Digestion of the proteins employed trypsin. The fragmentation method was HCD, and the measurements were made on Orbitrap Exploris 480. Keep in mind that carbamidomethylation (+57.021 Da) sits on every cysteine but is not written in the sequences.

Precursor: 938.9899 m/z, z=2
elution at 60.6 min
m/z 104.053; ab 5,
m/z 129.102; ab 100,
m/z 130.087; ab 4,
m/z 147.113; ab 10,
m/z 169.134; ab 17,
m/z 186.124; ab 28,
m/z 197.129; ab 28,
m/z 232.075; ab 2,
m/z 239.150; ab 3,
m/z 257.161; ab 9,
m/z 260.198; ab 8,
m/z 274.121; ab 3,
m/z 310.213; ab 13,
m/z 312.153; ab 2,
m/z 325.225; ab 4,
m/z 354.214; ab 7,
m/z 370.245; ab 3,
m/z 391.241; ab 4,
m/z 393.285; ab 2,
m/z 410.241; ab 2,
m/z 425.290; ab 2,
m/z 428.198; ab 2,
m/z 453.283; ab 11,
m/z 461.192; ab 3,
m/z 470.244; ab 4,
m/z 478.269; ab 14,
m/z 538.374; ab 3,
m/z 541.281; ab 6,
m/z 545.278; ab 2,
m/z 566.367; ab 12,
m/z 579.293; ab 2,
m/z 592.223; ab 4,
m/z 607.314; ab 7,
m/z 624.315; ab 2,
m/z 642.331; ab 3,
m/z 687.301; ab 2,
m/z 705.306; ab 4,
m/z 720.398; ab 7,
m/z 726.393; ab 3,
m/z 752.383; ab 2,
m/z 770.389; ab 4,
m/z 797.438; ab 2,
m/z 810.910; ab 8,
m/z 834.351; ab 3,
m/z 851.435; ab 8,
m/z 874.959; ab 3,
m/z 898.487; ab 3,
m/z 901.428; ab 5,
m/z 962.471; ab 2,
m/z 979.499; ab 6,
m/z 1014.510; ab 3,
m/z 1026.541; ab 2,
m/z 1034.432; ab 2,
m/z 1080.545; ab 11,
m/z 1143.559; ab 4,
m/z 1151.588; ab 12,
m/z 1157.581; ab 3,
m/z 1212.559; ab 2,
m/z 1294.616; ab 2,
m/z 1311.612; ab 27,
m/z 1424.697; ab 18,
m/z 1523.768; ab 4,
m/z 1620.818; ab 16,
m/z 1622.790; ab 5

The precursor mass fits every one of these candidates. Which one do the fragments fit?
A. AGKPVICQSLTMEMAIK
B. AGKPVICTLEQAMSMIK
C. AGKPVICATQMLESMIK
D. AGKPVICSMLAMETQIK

AGKPVICATQMLESMIK (C).

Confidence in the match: confident
Peak identities: M immonium = 104.053 | y1-H2O = 129.102 | y1-NH3 = 130.087 | y1 = 147.113 | internal PV-CO = 169.134 | internal GK = 186.124 | internal PV = 197.129 | internal CA = 232.075 | b3-H2O = 239.150 | b3 = 257.161 | y2 = 260.198 | internal IC = 274.121 | internal PVI = 310.213 | internal KPV = 325.225 | b4 = 354.214 | y3 = 391.241 | a5 = 425.290 | b5 = 453.283 | internal PVIC = 470.244 | y4 = 478.269 | a6 = 538.374 | internal PVICA = 541.281 | b6 = 566.367 | b11^2 = 579.293 | y5 = 607.314 | internal PVICAT = 642.331 | y6 = 720.398 | b7 = 726.393 | b8 = 797.438 | y14^2 = 810.910 | y7 = 851.435 | y15^2 = 874.959 | b9 = 898.487 | y8-NH3 = 962.471 | y8 = 979.499 | b10 = 1026.541 | y9 = 1080.545 | y10 = 1151.588 | b11 = 1157.581 | y11 = 1311.612 | y12 = 1424.697 | y13 = 1523.768 | y14 = 1620.818